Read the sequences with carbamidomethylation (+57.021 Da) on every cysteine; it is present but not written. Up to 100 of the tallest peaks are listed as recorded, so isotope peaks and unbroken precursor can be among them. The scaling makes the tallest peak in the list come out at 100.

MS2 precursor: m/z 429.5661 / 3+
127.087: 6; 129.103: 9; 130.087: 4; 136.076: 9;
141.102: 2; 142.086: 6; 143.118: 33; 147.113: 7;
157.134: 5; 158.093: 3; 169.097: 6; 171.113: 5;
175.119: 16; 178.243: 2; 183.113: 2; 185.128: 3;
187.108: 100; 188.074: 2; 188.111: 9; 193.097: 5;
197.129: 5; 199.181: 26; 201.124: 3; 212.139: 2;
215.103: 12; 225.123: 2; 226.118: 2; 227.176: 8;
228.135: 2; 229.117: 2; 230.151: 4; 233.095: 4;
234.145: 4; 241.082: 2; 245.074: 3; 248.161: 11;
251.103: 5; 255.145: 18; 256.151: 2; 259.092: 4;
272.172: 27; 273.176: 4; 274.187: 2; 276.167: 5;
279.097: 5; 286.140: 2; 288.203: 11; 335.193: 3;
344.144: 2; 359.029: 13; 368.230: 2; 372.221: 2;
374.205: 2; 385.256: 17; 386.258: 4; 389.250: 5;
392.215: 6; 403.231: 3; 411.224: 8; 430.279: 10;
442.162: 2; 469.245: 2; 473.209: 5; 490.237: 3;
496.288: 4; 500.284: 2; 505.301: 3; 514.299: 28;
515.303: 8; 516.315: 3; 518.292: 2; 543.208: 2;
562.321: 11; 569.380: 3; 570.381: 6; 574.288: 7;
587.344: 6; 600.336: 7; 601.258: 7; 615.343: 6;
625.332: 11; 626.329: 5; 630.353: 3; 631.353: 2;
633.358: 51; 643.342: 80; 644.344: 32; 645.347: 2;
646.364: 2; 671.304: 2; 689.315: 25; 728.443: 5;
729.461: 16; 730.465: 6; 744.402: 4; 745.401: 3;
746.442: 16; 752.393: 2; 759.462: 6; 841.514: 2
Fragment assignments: y(1)-NH3 (158.093); y(1) (175.119); y(2) (288.203); y(3) (403.231); b(4) (473.209); y(4) (516.315); y(5) (587.344); y(10)++ (600.336); b(5) (601.258)
Peptide: SRNDQVALDLR (prob. 0.90)
Modified residues: none
Theoretical neutral mass: 1285.6739 Da
Order not shown by the fragments: R2-D4
Probably co-isolated: ILAGLGTSK [z=2] - y(1) (147.113); b(2) (227.176); y(2) (234.145); y(3) (335.193); y(4) (392.215); y(5) (505.301); y(6) (562.321); y(7) (633.358); y(8) (746.442)

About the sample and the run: Sample source (organism): Moorella thermoacetica ATCC 39073. Experimental condition: strain: ATCC 39073. For digestion, trypsin was used. Instrument: Orbitrap Fusion Lumos; fragmentation: HCD.